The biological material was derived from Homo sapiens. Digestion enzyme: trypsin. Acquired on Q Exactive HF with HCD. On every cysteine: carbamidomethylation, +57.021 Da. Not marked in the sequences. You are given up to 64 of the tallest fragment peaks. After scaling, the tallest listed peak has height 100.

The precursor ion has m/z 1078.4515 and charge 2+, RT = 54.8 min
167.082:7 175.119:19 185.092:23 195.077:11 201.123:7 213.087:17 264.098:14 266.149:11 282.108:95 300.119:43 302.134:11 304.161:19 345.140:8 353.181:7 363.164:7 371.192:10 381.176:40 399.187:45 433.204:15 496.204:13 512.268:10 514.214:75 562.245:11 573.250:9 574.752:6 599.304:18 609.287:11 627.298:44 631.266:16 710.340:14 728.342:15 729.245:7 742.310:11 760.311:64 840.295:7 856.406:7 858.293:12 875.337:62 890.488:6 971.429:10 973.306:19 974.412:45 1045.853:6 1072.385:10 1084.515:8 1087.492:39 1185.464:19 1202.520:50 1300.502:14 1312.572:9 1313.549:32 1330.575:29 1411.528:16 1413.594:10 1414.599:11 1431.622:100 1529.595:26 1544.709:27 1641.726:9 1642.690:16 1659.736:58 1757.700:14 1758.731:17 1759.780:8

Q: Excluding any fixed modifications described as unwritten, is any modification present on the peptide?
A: Affirmative: phosphorylation on S14.

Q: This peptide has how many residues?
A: A total of 18 residues.

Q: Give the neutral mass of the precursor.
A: 2154.888 Da [(m/z − 1.00728) × 2].

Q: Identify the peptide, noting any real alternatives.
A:
#1 DPSVDITQDLVDES[Phospho]EEER 99%

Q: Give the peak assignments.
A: 175.119 y1, 185.092 a2, 195.077 b2-18, 213.087 b2, 282.108 b3-18, 300.119 b3, 302.134 internal SVD, 304.161 y2, 345.140 internal TQD, 371.192 a4, 381.176 b4-18, 399.187 b4, 433.204 y3, 496.204 b5-18, 512.268 internal PSVDI, 514.214 b5, 562.245 y4, 599.304 a6, 609.287 b6-18, 627.298 b6, 631.266 y5-98, 710.340 b7-18, 728.342 b7, 729.245 y5, 760.311 y6-98, 856.406 b8, 858.293 y6, 875.337 y7-98, 971.429 b9, 973.306 y7, 974.412 y8-98, 1072.385 y8, 1084.515 b10, 1087.492 y9-98, 1185.464 y9, 1202.520 y10-98, 1300.502 y10, 1330.575 y11-98, 1411.528 y11-17, 1431.622 y12-98, 1529.595 y12, 1544.709 y13-98, 1642.690 y13, 1659.736 y14-98, 1757.700 y14

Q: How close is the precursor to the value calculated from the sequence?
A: Using the theoretical m/z of 1078.4494, one obtains an error of +2.0 ppm.